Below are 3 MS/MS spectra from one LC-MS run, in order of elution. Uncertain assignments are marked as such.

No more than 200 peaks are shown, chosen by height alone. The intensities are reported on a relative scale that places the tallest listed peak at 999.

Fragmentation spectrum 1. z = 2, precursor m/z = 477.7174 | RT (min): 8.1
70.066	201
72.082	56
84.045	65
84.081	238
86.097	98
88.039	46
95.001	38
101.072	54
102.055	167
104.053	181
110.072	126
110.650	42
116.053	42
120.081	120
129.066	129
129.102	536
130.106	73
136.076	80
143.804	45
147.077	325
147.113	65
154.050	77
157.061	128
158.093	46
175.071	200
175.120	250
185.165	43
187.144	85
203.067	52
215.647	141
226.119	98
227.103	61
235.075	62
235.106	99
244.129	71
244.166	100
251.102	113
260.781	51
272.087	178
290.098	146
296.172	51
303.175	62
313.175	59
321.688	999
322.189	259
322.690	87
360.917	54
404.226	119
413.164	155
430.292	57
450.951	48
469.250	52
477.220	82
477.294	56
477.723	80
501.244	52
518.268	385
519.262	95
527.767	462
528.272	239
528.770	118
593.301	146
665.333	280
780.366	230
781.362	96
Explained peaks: y1 +R (175.120), y2 +Q (303.175), y3 +T (404.226), y4 +N (518.268), y5 +F (665.333), y6 +D (780.366), b2 +SS (175.071), b3 +D (290.098), y1-NH3 (158.093), y4-NH3 (501.244), b2-H2O (157.061), b3-H2O (272.087), a2 (147.077), imm(Q-NH3) (84.045), imm(D) (88.039), imm(Q) (101.072), imm(F) (120.081)
Call: SSDFNTQR
Posterior probability: 0.99
Backbone bonds with an ion: 6 of 7
Observed mass: 953.420 Da

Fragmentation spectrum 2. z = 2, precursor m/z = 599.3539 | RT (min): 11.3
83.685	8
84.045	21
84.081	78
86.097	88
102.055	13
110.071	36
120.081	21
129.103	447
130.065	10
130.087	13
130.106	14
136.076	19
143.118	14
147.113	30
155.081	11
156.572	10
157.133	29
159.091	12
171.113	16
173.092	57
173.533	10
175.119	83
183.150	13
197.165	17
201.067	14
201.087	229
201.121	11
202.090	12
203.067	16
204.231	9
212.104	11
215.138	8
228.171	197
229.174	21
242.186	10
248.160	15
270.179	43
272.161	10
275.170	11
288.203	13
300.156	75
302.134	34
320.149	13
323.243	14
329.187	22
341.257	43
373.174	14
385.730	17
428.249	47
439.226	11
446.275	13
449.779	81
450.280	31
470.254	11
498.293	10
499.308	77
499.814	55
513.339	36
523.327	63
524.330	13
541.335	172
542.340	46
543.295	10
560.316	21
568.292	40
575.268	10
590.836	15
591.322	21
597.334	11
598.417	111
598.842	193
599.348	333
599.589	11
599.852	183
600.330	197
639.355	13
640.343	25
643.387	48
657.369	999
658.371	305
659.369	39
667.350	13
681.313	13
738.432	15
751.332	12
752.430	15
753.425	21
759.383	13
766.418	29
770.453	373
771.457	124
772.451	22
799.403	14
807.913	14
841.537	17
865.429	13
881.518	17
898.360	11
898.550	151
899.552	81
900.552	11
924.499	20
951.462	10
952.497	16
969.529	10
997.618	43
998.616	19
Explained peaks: y1 +R (175.119), y2 +L (288.203), y4 +GT (446.275), y5 +N (560.316), y6 +P (657.369), y6 2+ (329.187), y7 +L (770.453), y7 2+ (385.730), y8 +K (898.550), y8 2+ (449.779), y9 +V (997.618), y9 2+ (499.308), b2 +AE (201.087), b3 +V (300.156), b4 +K (428.249), b5 +L (541.335), b7 +PN (752.430), y5-NH3 (543.295), y6-H2O (639.355), y6-NH3 (640.343), y7-NH3 (753.425), y8-NH3 (881.518), b5-H2O (523.327), a2 (173.092), a3 (272.161), a5 (513.339), precursor-NH3 2+ (590.836), precursor 2+ (599.348), internal PN (212.104), internal TL (215.138), internal VK (228.171), internal KL (242.186), internal VKL (341.257), imm(E-H2O) (84.045), imm(K-NH3) (84.081), imm(L/I) (86.097), imm(E) (102.055), b2 isotope (202.090), internal VK isotope (229.174), y8 2+ isotope (450.280), y9 2+ isotope (499.814), b5-H2O isotope (524.330), b5 isotope (542.340), precursor 2+ isotope (599.852), y6 isotope (658.371), y6 2nd isotope (659.369), y7 isotope (771.457), y8 isotope (899.552), y8 2nd isotope (900.552), y9 isotope (998.616)
Call: AEVKLPNGTLR
Posterior probability: 0.50
Competing matches: AEVKLPNGTIR (confidence 0.50)
The I/L forms fit the peaks equally well.
Observed mass: 1196.693 Da

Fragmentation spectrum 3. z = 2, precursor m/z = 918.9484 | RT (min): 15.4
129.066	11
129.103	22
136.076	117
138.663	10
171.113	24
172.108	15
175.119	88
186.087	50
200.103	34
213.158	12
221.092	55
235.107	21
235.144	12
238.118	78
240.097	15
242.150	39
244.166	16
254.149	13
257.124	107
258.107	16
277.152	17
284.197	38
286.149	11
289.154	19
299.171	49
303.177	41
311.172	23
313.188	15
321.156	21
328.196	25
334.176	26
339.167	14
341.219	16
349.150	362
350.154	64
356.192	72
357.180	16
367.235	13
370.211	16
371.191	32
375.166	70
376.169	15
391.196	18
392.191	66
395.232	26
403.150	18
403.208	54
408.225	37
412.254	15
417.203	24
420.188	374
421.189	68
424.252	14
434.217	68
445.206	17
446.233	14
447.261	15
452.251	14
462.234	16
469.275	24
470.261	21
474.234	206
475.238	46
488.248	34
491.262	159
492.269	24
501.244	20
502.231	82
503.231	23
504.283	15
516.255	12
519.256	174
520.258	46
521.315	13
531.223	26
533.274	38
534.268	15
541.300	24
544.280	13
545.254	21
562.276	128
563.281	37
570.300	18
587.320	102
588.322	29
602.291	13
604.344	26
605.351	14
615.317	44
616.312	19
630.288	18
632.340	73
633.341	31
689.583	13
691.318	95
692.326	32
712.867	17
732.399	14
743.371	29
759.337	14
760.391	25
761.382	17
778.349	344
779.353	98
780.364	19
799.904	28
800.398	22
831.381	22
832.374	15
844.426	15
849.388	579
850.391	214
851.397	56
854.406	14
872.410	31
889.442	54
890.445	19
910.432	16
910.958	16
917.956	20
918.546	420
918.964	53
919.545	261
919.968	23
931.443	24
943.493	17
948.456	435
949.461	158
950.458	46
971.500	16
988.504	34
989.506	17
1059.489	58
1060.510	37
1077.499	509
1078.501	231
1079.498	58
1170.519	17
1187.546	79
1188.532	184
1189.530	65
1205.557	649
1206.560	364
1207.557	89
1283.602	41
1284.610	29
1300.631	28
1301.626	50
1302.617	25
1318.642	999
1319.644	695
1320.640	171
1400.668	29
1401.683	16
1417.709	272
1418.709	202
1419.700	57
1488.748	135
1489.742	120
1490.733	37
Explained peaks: y1 +R (175.119), y2 +Q (303.177), y3 +M (434.217), y4 +Q (562.276), y5 +E (691.318), y6 +S (778.349), y7 +A (849.388), y8 +V (948.456), y9 +E (1077.499), y10 +Q (1205.557), y11 +L (1318.642), y12 +V (1417.709), y13 +A (1488.748), b2 +YG (221.092), b3 +Q (349.150), b4 +A (420.188), b5 +V (519.256), b6 +L (632.340), b8 +QE (889.442), b9 +V (988.504), y2-NH3 (286.149), y4-NH3 (545.254), y7-H2O (831.381), y9-H2O (1059.489), y10-H2O (1187.546), y10-NH3 (1188.532), y11-H2O (1300.631), y11-NH3 (1301.626), y14-H2O 2+ (799.904), b5-H2O (501.244), b5-NH3 (502.231), b6-NH3 (615.317), b7-NH3 (743.371), b8-NH3 (872.410), a3 (321.156), a4 (392.191), a5 (491.262), a6 (604.344), precursor-NH3 2+ (910.432), internal AV (171.113), internal QA-CO (172.108), internal GQ (186.087), internal QA (200.103), internal VL (213.158), internal QE-H2O (240.097), internal LQ (242.150), internal GQA (257.124), internal QE (258.107), internal AVL (284.197), internal QAV (299.171), internal VLQ (341.219), internal GQAV (356.192), internal LQE (371.191), internal QAVL (412.254), internal VLQE (470.261), imm(Y) (136.076), b3 isotope (350.154), b4 isotope (421.189), a5 isotope (492.269), b5-NH3 isotope (503.231), b5 isotope (520.258), y4 isotope (563.281), a6 isotope (605.351), b6 isotope (633.341), y5 isotope (692.326), y6 isotope (779.353), y7 isotope (850.391), y7 2nd isotope (851.397), b8 isotope (890.445), y8 isotope (949.461), y8 2nd isotope (950.458), b9 isotope (989.506), y9 isotope (1078.501), y9 2nd isotope (1079.498), y10-NH3 isotope (1189.530), y10 isotope (1206.560), y10 2nd isotope (1207.557), y11 isotope (1319.644), y11 2nd isotope (1320.640), y12 isotope (1418.709), y12 2nd isotope (1419.700), y13 isotope (1489.742), y13 2nd isotope (1490.733)
Call: YGQAVLQEVASEQMQR
Posterior probability: 0.99
Backbone bonds with an ion: 14 of 15
Observed mass: 1835.882 Da

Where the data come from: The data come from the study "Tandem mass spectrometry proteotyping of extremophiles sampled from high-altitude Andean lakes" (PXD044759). Recorded for this sample: organism: unclassified Chromatiaceae bacterium; strain: isolate SS13; material: cells. Proteins were cut into peptides with trypsin. Measured on Q Exactive HF.